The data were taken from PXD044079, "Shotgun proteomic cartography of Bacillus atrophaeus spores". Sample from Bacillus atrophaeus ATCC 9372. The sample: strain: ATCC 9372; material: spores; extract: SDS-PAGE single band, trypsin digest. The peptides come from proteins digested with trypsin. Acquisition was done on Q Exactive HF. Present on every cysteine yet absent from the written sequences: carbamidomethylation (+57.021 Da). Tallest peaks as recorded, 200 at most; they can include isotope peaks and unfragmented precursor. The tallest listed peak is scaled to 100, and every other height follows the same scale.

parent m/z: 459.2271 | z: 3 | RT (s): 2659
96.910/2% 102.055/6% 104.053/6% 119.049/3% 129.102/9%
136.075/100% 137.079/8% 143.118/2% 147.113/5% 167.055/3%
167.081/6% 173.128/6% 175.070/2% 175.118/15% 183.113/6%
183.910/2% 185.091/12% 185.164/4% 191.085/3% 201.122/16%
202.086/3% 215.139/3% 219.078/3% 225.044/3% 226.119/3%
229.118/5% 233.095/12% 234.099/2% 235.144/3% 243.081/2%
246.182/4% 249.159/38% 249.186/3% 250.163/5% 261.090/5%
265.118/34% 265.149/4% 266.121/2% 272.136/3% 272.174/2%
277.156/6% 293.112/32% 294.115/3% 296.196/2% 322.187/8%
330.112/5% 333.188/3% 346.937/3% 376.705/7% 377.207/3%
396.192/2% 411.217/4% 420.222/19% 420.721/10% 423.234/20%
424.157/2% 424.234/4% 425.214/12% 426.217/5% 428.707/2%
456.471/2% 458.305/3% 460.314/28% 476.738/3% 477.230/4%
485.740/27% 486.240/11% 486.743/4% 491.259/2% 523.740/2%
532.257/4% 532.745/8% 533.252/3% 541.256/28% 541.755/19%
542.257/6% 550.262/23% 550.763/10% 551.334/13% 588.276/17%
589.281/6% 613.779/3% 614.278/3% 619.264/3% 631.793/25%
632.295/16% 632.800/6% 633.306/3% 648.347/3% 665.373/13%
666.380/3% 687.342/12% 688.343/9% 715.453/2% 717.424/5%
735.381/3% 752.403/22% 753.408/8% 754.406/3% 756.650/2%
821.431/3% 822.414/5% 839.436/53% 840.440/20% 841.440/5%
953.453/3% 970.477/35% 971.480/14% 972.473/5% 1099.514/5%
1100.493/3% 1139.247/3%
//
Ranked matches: {"IYEMSSNKTFR": "almost certain"}
PTMs: none | Chemical formula: C60H94N16O19S | Calculated monoisotopic mass: 1374.6602 Da | Error: -0.5 ppm | Share of listed intensity explained: 73% | Cleavages seen: 10 of 10 | Species: Bacillus atrophaeus | Order not fixed by the main ion series: none
Annotated peaks:
- 136.075: immonium Y
- 839.436: y7
- 249.159: a2
- 970.477: y8
- 265.118: internal YE-CO
- 293.112: internal YE
- 541.256: y9-H2O++
- 485.740: y8++
- 631.793: y10++
- 550.262: y9++
- 752.403: y6
- 840.440: y7 M+1
- 423.234: y3
- 420.222: y7++
- 541.755: y9-H2O++ M+1
- 632.295: y10++ M+1
- 175.118: y1
- 971.480: y8 M+1
- 665.373: y5
- 551.334: y4
- 233.095: internal EM-CO
- 486.240: y8++ M+1
- 420.721: y7++ M+1
- 550.763: y9++ M+1
- 753.408: y6 M+1
- 137.079: immonium Y M+1
- 322.187: y2
- 376.705: y6++
- 104.053: immonium M
- 542.257: y9-H2O++ M+2
- 102.055: immonium E
- 277.156: b2
- 632.800: y10++ M+2
- 261.090: internal EM
- 1099.514: y9
- 841.440: y7 M+2
- 822.414: y7-NH3
- 250.163: a2 M+1
- 486.743: y8++ M+2
- 424.234: y3 M+1
- 411.217: y7-H2O++
- 294.115: internal YE M+1
- 219.078: internal MS
- 648.347: y5-NH3
- 735.381: y6-NH3
- 821.431: y7-H2O
- 476.738: y8-H2O++
- 666.380: y5 M+1
- 333.188: y5++
- 754.406: y6 M+2
- 377.207: y6++ M+1
- 191.085: internal MS-CO
- 633.306: y10++ M+3
- 491.259: internal NKTF
- 243.081: internal EM-H2O
- 266.121: internal YE-CO M+1
- 234.099: internal EM-CO M+1
- 175.070: internal SS